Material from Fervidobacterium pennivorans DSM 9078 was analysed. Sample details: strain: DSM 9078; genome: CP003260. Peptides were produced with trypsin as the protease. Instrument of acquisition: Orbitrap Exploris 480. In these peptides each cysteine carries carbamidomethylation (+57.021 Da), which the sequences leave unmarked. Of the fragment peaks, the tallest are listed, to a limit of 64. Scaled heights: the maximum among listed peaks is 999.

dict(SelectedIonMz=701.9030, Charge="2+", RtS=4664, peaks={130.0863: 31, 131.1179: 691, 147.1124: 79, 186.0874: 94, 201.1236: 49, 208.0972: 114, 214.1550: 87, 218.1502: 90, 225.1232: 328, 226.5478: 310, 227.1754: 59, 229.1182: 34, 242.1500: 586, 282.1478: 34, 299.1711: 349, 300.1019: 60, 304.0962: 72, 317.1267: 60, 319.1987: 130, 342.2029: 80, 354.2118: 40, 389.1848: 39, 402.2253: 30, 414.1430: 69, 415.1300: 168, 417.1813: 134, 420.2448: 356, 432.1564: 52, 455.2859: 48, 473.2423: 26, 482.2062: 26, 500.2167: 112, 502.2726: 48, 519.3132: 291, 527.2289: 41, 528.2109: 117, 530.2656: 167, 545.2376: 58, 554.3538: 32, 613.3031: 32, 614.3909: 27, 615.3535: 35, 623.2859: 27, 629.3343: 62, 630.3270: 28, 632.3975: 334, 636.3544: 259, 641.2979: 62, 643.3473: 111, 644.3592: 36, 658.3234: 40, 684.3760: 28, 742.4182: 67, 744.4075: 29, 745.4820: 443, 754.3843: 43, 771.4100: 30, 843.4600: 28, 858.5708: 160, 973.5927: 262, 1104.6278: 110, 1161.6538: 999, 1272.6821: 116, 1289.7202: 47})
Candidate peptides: {"IQGMDIIIVTTAK": "99%"}
Precursor mass error: +0.9 ppm; Share of listed intensity explained: 73%; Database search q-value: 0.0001; Protein: Large ribosomal subunit protein uL5 (rplE, H9UD85); Neutral mass: 1401.791 Da
Ion assignments: 1161.6538 (y11) | 242.1500 (b2) | 745.4820 (y7) | 420.2448 (y4) | 299.1711 (b3) | 632.3975 (y6) | 225.1232 (b2-NH3) | 519.3132 (y5) | 973.5927 (y9) | 636.3544 (y12-H2O++) | 858.5708 (y8) | 417.1813 (int. GMDI) | 319.1987 (y3) | 528.2109 (b5-NH3) | 1272.6821 (y12-NH3) | 1104.6278 (y10) | 186.0874 (int. QG) | 218.1502 (y2) | 214.1550 (a2) | 342.2029 (int. DII) | 147.1124 (y1) | 304.0962 (int. GMD) | 641.2979 (b6-NH3) | 317.1267 (int. QGM) | 227.1754 (int. II) | 545.2376 (b5) | 432.1564 (int. QGMD) | 201.1236 (y2-NH3) | 455.2859 (int. DIII) | 1289.7202 (y12) | 754.3843 (b7-NH3) | 527.2289 (b5-H2O) | 658.3234 (b6) | 229.1182 (int. DI) | 282.1478 (b3-NH3) | 130.0863 (y1-NH3) | 771.4100 (b7) | 630.3270 (a6) | 614.3909 (y6-H2O) | 473.2423 (int. MDII)